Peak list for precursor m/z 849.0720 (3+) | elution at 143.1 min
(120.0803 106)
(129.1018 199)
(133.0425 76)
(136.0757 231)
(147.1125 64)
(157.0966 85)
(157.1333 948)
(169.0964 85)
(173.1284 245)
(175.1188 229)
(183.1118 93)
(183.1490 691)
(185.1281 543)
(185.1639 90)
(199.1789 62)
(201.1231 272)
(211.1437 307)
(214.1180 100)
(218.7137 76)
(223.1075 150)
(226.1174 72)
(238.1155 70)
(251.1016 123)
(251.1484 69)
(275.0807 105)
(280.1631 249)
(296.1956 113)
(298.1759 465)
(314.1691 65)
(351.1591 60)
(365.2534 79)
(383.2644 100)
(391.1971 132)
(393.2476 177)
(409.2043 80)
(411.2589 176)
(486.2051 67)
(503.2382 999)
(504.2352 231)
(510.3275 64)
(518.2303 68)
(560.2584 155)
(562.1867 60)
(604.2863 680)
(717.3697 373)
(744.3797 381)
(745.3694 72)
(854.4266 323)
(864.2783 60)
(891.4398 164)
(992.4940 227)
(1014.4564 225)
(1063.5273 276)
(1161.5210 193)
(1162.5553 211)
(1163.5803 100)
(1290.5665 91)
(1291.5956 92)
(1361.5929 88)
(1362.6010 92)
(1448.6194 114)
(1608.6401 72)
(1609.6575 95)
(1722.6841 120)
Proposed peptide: ALEPLSLVNC(cam)SAEFC(cam)HITPAC(cam)R (firm)
Modifications: carbamidomethylation on C10, carbamidomethylation on C15 and carbamidomethylation on C21
Elemental formula: C108H173N31O34S3
Theoretical neutral mass: 2544.1923 Da
Error: +0.7 ppm
Matched intensity: 67%
From protein: HTH-type transcriptional repressor NsrR (nsrR, B4F272)
Interpreted peaks:
175.1188,y1
503.2382,y4
604.2863,y5
717.3697,y6
854.4266,y7
1014.4564,y8
1161.5210,y9
1290.5665,y10
1361.5929,y11
1448.6194,y12
1608.6401,y13
1722.6841,y14
185.1281,b2
314.1691,b3
486.2051,y4-NH3
157.1333,a2
169.0964,int(PA)
173.1284,int(LS-CO)
183.1118,int(LS-H2O)
183.1490,int(PL-CO)
201.1231,int(LS)
211.1437,int(PL)
214.1180,int(VN)
251.1484,int(HI)
275.0807,int(NC(cam))
280.1631,int(PLS-H2O)
298.1759,int(PLS)
411.2589,int(PLSL)
510.3275,int(PLSLV)
120.0803,imm. F
133.0425,imm. C(cam)
1362.6010,y11 M+1

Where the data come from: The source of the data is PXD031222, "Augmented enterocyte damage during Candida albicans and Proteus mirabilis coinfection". Species in the dataset: Candida albicans and Proteus mirabilis HI4320. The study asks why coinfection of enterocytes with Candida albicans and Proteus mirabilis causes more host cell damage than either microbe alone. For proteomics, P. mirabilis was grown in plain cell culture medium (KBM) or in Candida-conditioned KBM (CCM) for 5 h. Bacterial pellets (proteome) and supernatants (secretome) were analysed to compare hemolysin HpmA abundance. Sample conditions: strain: HI4320; medium: KBM cell culture medium; treatment: none (unconditioned medium); time: 5 h. The enzyme used for digestion was trypsin. What were the spectra measured on? Q Exactive HF.